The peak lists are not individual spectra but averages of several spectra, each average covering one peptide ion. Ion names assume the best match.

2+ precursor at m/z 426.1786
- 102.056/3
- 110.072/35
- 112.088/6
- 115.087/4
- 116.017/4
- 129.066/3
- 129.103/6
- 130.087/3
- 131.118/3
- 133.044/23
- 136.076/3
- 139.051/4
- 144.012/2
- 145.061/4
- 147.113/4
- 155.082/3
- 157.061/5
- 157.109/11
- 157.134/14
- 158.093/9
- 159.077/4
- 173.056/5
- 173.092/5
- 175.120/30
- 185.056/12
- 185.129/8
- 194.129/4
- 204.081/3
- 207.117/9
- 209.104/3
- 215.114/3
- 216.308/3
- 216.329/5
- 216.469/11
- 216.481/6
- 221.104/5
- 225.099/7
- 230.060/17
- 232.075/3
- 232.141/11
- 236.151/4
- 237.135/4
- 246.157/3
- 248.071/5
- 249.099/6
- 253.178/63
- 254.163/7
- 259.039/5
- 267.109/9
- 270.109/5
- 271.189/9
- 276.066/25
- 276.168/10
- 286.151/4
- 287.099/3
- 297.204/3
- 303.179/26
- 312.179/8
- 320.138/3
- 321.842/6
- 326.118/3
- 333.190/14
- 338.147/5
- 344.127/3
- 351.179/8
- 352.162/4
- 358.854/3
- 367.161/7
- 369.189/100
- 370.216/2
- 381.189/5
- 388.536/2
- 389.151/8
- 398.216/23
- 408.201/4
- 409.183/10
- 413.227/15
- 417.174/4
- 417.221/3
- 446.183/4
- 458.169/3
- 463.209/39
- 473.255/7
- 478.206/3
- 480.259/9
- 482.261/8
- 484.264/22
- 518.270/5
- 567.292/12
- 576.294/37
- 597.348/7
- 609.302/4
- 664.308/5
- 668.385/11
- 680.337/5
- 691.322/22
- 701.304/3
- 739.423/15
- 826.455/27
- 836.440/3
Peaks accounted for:
| m/z | ion |
|---|---|
| 112.09 | immonium R-NH3 |
| 133.04 | a1 |
| 157.11 | y1-H2O |
| 158.09 | y1-NH3 |
| 175.12 | y1 |
| 215.11 | y2-NH3 |
| 232.14 | y2 |
| 248.07 | a2 |
| 276.07 | b2 |
| 286.15 | y3-NH3 |
| 303.18 | y3 |
| 389.15 | b3 |
| 417.17 | precursor-H2O++ |
| 446.18 | y4-NH3 |
| 463.21 | y4 |
| 576.29 | y5 |
| 691.32 | y6 |
First choice: C[+57.0215]DLC[+57.0215]AGR - 0.99
Elemental formula: C31H54N12O12S2
Theoretical neutral mass: 850.3426 Da
Intensity explained: 27%
Bonds covered: 6 of 6
Protein's organism: Escherichia coli

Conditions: The sample was taken from Escherichia coli. Frag. method: HCD.